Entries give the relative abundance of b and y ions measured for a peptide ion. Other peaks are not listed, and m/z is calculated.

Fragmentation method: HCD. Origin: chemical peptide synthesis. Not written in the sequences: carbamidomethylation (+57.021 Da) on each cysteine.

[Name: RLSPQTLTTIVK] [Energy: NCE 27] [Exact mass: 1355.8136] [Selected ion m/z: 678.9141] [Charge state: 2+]
147.113	60 "y1"
246.181	72 "y2"
342.195	5 "b6(2+)"
357.224	8 "b3"
359.265	14 "y3"
398.737	15 "b7(2+)"
449.261	13 "b8(2+)"
460.313	13 "y4"
499.785	7 "b9(2+)"
556.327	12 "b10(2+)"
561.361	10 "y5"
582.336	6 "b5"
605.861	9 "b11(2+)"
683.383	16 "b6"
775.492	2 "y7"
796.468	19 "b7"
897.515	20 "b8"
998.563	60 "b9"
1000.604	4 "y9"
1087.636	3 "y10"
1111.647	100 "b10"
1200.720	5 "y11"
1210.715	77 "b11"

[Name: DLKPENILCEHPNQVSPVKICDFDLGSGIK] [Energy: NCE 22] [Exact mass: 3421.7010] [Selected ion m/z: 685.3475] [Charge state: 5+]
147.113	4 "y1"
229.118	3 "b2"
287.682	1 "y6(2+)"
317.218	1 "y3"
349.179	7 "b6(2+)"
404.250	2 "y4"
405.721	10 "b7(2+)"
461.272	5 "y5"
462.263	8 "b8(2+)"
516.941	9 "y14(3+)"
542.279	1 "b9(2+)"
545.952	6 "y15(3+)"
563.607	13 "b14(3+)"
574.356	5 "y6"
583.309	3 "b5"
596.630	4 "b15(3+)"
625.640	25 "b16(3+)"
675.330	2 "b11(2+)"
676.848	9 "y12(2+)"
689.383	4 "y7"
692.026	2 "y19(3+)"
697.352	38 "b6"
737.712	2 "y20(3+)"
774.908	100 "y14(2+)"
780.727	4 "y21(3+)"
780.877	6 "b13(2+)"
810.436	26 "b7"
818.424	54 "y15(2+)"
834.070	46 "y22(3+)"
844.907	40 "b14(2+)"
863.093	2 "b22(3+)"
867.958	6 "y16(2+)"
871.765	45 "y23(3+)"
894.441	12 "b15(2+)"
909.460	3 "y24(3+)"
923.520	2 "b8"
937.957	3 "b16(2+)"
947.474	3 "y25(3+)"
950.458	4 "b24(3+)"

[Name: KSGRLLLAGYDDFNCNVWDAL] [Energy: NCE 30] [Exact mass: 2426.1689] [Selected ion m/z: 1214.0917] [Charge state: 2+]
132.102	2 "y1"
203.139	6 "y2"
216.134	2 "b2"
318.166	3 "y3"
429.257	7 "b4"
504.245	16 "y4"
542.341	3 "b5"
603.314	1 "y5"
645.346	2 "b12(2+)"
655.425	21 "b6"
718.880	2 "b13(2+)"
768.509	33 "b7"
775.902	7 "b14(2+)"
839.546	29 "b8"
855.917	8 "b15(2+)"
877.387	2 "y7"
896.568	5 "b9"
912.939	58 "b16(2+)"
962.473	100 "b17(2+)"
1055.512	41 "b18(2+)"
1059.631	12 "b10"
1113.026	90 "b19(2+)"
1138.499	2 "y9"
1148.544	41 "b20(2+)"
1174.658	22 "b11"
1289.685	17 "b12"
1436.753	4 "b13"
1550.796	2 "b14"

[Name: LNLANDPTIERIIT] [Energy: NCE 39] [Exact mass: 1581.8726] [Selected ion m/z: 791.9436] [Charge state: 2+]
120.066	1 "y1"
228.134	100 "b2"
233.150	1 "y2"
341.218	16 "b3"
412.255	2 "b4"
471.785	1 "y8(2+)"
502.335	9 "y4"
526.298	1 "b5"
631.377	5 "y5"
641.325	1 "b6"
744.461	4 "y6"
845.509	3 "y7"
942.562	57 "y8"
1057.589	3 "y9"
1171.632	6 "y10"
1237.654	1 "b11"
1242.669	6 "y11"
1355.753	2 "y12"
1469.796	1 "y13"

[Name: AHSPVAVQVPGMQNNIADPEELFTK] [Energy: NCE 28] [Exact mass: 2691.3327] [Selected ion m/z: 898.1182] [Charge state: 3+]
147.113	3 "y1"
209.103	12 "b2"
248.160	8 "y2"
282.150	1 "b6(2+)"
296.135	13 "b3"
331.685	7 "b7(2+)"
395.229	13 "y3"
395.714	8 "b8(2+)"
432.229	4 "y7(2+)"
445.248	6 "b9(2+)"
492.257	10 "b5"
493.775	1 "b10(2+)"
508.313	9 "y4"
522.285	2 "b11(2+)"
563.294	15 "b6"
637.356	5 "y5"
651.835	3 "b13(2+)"
662.362	22 "b7"
708.856	6 "b14(2+)"
759.875	1 "y13(2+)"
765.878	12 "b15(2+)"
790.421	42 "b8"
822.420	11 "b16(2+)"
857.938	2 "b17(2+)"
863.451	59 "y7"
889.489	100 "b9"
902.433	74 "y16(2+)"
915.452	2 "b18(2+)"
951.967	8 "y17(2+)"
978.478	22 "y8"
1043.563	4 "b11"
1049.515	66 "y9"
1162.599	13 "y10"
1174.604	7 "b12"
1276.642	8 "y11"
1302.662	4 "b13"
1390.685	8 "y12"
1416.705	2 "b14"
1518.743	2 "y13"
1530.748	1 "b15"
1706.805	1 "y15"
1803.858	5 "y16"

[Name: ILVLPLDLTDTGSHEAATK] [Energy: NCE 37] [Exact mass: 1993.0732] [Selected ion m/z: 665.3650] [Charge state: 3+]
147.113	16 "y1"
227.175	100 "b2"
248.160	9 "y2"
319.198	6 "y3"
326.244	32 "b3"
390.235	8 "y4"
519.277	7 "y5"
559.260	7 "y11(2+)"
656.336	10 "y6"
673.315	9 "y13(2+)"
729.857	4 "y14(2+)"
743.368	4 "y7"
778.384	13 "y15(2+)"
800.390	9 "y8"
834.926	4 "y16(2+)"
901.437	15 "y9"
1016.464	14 "y10"
1117.512	18 "y11"
1230.596	8 "y12"
1345.623	16 "y13"
1458.707	5 "y14"

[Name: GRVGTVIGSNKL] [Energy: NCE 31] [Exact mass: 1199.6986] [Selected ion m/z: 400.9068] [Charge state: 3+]
132.102	18 "y1"
214.130	5 "b2"
260.197	13 "y2"
374.240	6 "y3"
461.272	11 "y4"
471.262	45 "b10(2+)"
471.267	45 "b5"
518.293	56 "y5"
570.336	100 "b6"
631.377	11 "y6"

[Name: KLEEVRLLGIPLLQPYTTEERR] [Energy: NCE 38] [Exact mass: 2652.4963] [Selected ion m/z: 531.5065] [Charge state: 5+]
166.114	2 "y2(2+)"
175.119	29 "y1"
230.635	3 "y3(2+)"
242.186	3 "b2"
331.220	8 "y2"
345.680	2 "y5(2+)"
351.177	4 "y8(3+)"
378.224	1 "b6(2+)"
396.204	6 "y6(2+)"
460.263	3 "y3"
477.736	14 "y7(2+)"
519.819	23 "b9(2+)"
526.262	100 "y8(2+)"
567.354	1 "b15(3+)"
576.361	41 "b10(2+)"
590.291	8 "y9(2+)"
624.887	23 "b11(2+)"
646.833	12 "y10(2+)"
681.429	12 "b12(2+)"
690.353	3 "y5"
703.375	3 "y11(2+)"
791.401	5 "y6"
954.464	2 "y7"
1038.631	10 "b9"
1151.715	10 "b10"

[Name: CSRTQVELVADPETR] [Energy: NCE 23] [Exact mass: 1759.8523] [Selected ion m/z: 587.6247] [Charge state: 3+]
175.119	2 "y1"
251.635	11 "y4(2+)"
276.167	5 "y2"
309.148	2 "y5(2+)"
317.142	7 "b5(2+)"
344.667	2 "y6(2+)"
366.677	12 "b6(2+)"
394.201	8 "y7(2+)"
431.198	53 "b7(2+)"
450.743	7 "y8(2+)"
487.740	100 "b8(2+)"
502.262	68 "y4"
515.264	2 "y9(2+)"
537.274	38 "b9(2+)"
572.793	9 "b10(2+)"
617.289	45 "y5"
630.306	6 "b11(2+)"
633.277	12 "b5"
688.326	93 "y6"
732.346	16 "b6"
743.354	2 "b13(2+)"
787.394	43 "y7"
861.388	38 "b7"
900.479	23 "y8"
974.472	45 "b8"
1029.521	7 "y9"
1073.541	2 "b9"